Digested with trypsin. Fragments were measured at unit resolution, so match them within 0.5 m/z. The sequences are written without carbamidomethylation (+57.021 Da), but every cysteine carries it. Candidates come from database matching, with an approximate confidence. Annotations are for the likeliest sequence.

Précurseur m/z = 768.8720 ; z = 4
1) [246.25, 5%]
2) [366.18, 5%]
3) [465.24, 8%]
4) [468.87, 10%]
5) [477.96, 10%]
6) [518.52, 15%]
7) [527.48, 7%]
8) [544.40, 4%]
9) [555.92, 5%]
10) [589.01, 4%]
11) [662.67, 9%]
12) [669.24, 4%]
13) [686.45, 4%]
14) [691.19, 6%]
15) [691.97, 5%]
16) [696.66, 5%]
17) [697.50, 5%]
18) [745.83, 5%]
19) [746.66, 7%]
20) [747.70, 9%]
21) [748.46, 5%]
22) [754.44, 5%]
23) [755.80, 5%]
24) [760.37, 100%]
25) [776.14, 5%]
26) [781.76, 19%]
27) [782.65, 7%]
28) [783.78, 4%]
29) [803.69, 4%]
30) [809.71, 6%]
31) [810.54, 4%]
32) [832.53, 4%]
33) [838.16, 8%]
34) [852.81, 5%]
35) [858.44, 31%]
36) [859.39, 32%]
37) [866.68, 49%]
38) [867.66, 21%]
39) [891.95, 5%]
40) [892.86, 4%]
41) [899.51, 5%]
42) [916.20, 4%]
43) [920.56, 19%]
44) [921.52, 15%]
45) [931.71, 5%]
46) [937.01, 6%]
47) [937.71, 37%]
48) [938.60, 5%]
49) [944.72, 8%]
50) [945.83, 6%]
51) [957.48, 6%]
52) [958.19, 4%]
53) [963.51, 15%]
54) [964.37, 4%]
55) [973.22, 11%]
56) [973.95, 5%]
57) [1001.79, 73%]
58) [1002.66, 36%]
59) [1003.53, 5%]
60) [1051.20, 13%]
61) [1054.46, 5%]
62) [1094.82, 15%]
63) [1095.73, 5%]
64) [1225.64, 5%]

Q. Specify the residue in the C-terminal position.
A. K = lysine.

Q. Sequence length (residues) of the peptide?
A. 29 residues long.

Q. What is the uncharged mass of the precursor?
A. Result 3071.459 Da; calc: (m/z − 1.00728) × 4.

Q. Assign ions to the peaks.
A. 246.25: y2, 477.96: b9-H2O++, 781.76: y13++, 838.16: y14++, 858.44: y24+++, 866.68: y15++, 891.95: b19++, 916.20: y16++, 920.56: y26+++, 963.51: y27+++, 973.22: y18++, 1001.79: y19++, 1051.20: y20++, 1054.46: b10-NH3, 1094.82: y21++, 1225.64: b13-NH3

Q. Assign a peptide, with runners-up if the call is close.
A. QGQSVFTHSVGGGVGIAVTQLCHMMEDVK (very high, 99%)

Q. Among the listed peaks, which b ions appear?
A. b19.

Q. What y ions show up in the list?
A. y2, y13, y14, y15, y16, y18, y19, y20, y21, y24, y26 and y27.

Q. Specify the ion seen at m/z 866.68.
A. It is y15++ at m/z 866.68: the last 15 residues (GIAVTQLCHMMEDVK), charge 2+.